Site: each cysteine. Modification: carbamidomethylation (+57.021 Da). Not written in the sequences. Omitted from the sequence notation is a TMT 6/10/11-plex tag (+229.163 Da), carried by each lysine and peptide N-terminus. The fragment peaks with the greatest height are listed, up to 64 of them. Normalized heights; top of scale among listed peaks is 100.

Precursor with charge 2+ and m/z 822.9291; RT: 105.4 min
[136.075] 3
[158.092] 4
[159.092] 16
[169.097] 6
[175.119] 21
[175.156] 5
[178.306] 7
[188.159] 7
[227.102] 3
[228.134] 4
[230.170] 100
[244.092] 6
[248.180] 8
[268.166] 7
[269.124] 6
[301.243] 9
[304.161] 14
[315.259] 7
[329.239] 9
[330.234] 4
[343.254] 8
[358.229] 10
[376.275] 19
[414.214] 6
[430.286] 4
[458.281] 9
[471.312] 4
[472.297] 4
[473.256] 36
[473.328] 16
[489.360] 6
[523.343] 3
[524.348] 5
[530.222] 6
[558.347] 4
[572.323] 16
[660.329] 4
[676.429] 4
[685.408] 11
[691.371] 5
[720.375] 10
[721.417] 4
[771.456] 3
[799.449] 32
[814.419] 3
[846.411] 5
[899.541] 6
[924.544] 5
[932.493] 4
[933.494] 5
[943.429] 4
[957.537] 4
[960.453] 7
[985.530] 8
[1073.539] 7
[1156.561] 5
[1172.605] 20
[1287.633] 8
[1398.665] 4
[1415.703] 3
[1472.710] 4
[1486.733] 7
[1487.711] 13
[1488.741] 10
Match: QDVLNWLNEER, 99%
PTMs: only the fixed ones
Matched intensity: 57%
Cleavages seen: 8 of 10
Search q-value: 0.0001
Species: Mus musculus
Neutral mass: 1643.844 Da
Annotation: y1-NH3 at 158.092; immonium W at 159.092; y1 at 175.119; cleaved tag at 230.170; y2 at 304.161; a1 at 330.234; b1 at 358.229; int(LNW) at 414.214; b2 at 473.256; y4-NH3 at 530.222; b3 at 572.323; y5 at 660.329; b4 at 685.408; a5 at 771.456; b5 at 799.449; precursor-NH3(2+) at 814.419; y6 at 846.411; y7-NH3 at 943.429; a6 at 957.537; y7 at 960.453; b6 at 985.530; y8 at 1073.539; y9 at 1172.605; y10 at 1287.633

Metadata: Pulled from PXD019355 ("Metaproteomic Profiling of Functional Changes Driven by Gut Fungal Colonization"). Species sampled: Mus musculus. The sample: material: jejunal tissue. Proteolysis was carried out with trypsin. How were the spectra acquired? On Orbitrap Fusion Lumos, using HCD.